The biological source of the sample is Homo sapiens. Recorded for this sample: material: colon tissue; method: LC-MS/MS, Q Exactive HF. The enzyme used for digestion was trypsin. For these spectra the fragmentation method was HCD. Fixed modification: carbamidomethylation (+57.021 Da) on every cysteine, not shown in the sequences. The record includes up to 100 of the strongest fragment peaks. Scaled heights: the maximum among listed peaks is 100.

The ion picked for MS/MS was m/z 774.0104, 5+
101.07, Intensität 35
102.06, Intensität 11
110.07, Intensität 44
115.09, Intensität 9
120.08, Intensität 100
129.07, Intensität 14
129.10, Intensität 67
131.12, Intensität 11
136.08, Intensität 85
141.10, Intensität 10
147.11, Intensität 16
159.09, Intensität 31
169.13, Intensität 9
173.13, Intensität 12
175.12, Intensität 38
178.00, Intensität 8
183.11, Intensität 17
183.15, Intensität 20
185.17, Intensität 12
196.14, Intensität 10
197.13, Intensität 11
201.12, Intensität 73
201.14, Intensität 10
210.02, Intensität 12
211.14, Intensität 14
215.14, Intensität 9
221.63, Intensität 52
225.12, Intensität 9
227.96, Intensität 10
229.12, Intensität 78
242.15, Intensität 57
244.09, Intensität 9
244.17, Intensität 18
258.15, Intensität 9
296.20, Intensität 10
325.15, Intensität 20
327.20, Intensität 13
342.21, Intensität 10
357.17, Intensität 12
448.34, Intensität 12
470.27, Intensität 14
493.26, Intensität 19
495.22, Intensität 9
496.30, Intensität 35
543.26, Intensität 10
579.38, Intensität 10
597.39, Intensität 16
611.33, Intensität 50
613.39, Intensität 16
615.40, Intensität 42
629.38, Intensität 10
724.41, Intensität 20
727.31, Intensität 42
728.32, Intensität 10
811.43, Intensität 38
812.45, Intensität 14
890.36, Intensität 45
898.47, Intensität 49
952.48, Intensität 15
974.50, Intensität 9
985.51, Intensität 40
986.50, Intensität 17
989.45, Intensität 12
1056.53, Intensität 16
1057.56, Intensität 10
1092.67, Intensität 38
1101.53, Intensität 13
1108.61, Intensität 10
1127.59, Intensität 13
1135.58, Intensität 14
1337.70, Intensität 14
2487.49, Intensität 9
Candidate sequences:
1) LDLQWSLEGHQLGVVSVDISHTLPIAASSSLDAHIR selected as M+1: 85%
Formula: C171H274N48O54
Matched intensity: 37%
From protein: Superkiller complex protein 8 (SKIC8, Q9GZS3)
Residues: 54-89
Precursor neutral mass: 3865.016 Da (M+1 peak)
Order taken from the database: L1-D2, W5-E8, G9-L23, P24-I25, A33-I35
Peak annotations: b2 = 229.12, a2 = 201.12, y5 = 611.33, y8 = 898.47, immonium H = 110.07, b8 = 985.51, y1 = 175.12, y7 = 811.43, immonium Q = 101.07, y4 = 496.30, immonium W = 159.09, y6 = 724.41, y9++ = 493.26, y10 = 1056.53, b4 = 470.27, y13 = 1337.70, y11 = 1127.59, immonium E = 102.06, b3 = 342.21